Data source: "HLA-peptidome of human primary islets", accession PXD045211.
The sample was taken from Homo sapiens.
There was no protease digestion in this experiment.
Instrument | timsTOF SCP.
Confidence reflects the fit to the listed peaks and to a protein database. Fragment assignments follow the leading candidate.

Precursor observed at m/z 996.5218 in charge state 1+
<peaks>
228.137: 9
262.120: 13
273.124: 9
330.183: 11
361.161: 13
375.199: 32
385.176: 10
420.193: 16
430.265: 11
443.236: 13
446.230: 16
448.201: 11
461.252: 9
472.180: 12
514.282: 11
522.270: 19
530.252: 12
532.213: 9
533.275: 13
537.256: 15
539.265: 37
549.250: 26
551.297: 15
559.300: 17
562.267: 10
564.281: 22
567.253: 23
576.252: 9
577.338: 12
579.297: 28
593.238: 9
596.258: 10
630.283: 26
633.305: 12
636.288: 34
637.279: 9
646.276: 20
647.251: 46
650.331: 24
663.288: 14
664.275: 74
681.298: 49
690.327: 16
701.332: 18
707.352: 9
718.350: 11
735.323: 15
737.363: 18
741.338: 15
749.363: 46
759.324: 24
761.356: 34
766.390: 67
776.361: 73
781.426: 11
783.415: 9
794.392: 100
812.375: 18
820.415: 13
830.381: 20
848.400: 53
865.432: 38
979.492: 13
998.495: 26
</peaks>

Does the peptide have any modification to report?
No, none to report.

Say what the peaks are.
y4 at 430.265, y5 +F at 577.338, y7 +GF at 781.426, b3 +SQG at 273.124, b4 +F at 420.193, b5 +F at 567.253, b6 +N at 681.298, b7 +L at 794.392, b8 +A at 865.432, y6-NH3 at 707.352, b5-H2O at 549.250, b6-H2O at 663.288, b6-NH3 at 664.275, b7-H2O at 776.361, b8-NH3 at 848.400, a5 at 539.265, a7 at 766.390, parent-NH3 at 979.492, int. FNL at 375.199, int. FFNL at 522.270

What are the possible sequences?
SQGFFNLAL [very strong, 99%]

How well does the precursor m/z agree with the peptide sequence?
With a calculated m/z of 996.5149, the error comes to +6.9 ppm.

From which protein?
Protein sel-1 homolog 3 (SEL1L3, Q68CR1), residues 984 to 992.

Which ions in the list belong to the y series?
y4, y5 and y7.